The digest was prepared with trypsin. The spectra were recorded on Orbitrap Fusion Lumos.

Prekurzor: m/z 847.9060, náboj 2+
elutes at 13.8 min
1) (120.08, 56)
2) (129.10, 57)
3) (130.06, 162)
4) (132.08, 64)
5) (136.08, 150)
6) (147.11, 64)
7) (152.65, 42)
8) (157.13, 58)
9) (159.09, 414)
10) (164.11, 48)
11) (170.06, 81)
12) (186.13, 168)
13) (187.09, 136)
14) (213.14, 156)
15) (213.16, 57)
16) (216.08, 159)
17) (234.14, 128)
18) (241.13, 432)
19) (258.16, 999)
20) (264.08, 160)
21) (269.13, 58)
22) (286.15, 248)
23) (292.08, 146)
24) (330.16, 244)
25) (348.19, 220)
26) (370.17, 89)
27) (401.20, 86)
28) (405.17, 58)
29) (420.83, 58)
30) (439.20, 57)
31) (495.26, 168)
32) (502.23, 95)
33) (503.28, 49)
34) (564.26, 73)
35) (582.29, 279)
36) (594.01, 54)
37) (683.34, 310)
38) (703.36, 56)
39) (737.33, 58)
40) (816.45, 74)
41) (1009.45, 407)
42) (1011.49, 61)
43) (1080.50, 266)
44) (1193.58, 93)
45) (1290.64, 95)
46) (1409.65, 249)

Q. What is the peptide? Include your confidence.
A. WVTDLAYYTSFNSK
Assignment confidence: 99%

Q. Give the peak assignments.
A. [(258.16, "a2"), (159.09, "imm W"), (1009.45, "y8"), (683.34, "y6"), (582.29, "y5"), (1080.50, "y9"), (1409.65, "y12"), (286.15, "b2"), (330.16, "TDL internal"), (348.19, "y3"), (495.26, "y4"), (136.08, "imm Y"), (234.14, "y2"), (502.23, "b4"), (1193.58, "y10"), (401.20, "TDLA internal"), (147.11, "y1"), (129.10, "y1-18"), (120.08, "imm F")]